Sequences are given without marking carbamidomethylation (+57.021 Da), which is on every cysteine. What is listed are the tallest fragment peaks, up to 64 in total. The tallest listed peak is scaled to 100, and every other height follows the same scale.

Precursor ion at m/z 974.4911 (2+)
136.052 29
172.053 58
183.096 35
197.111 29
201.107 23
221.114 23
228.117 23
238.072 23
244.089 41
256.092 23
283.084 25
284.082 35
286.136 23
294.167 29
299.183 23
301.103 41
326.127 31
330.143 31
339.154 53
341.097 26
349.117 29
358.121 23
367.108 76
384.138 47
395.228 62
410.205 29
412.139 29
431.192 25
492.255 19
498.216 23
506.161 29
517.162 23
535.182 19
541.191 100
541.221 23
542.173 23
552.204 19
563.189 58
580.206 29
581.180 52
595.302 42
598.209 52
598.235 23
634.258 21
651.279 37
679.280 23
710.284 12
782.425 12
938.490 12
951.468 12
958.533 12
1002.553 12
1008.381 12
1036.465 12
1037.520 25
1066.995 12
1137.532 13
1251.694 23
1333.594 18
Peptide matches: {"(-17.03)-QEGNEGVLTVEVDAETFK": 0.90}
Modified residues: cyclisation to pyroglutamate on the N-terminus
Formula: C84H130N20O33
Calculated mass: 1946.9109 Da
Explained intensity: 24%
Bond coverage: 6 of 17
Protein's organism: Bacillus subtilis
Neutral mass: 1946.968 Da
Residues the ladder does not order: Q1-N4, V7-T9, V10-D13, A14-E15, T16-K18
Fragment annotation:
b5 541.191
y3 395.228
b6-NH3 581.180
b6 598.209
y5 595.302
b4 412.139
b6-H2O 580.206
y9 1037.520
b7-H2O 679.280

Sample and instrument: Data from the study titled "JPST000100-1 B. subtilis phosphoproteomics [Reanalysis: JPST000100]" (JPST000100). Species: Bacillus subtilis. Sample conditions: extract: phosphopeptide enrichment. Peptides were generated by digestion with trypsin. The mass spectrometer used for acquisition was TripleTOF 5600.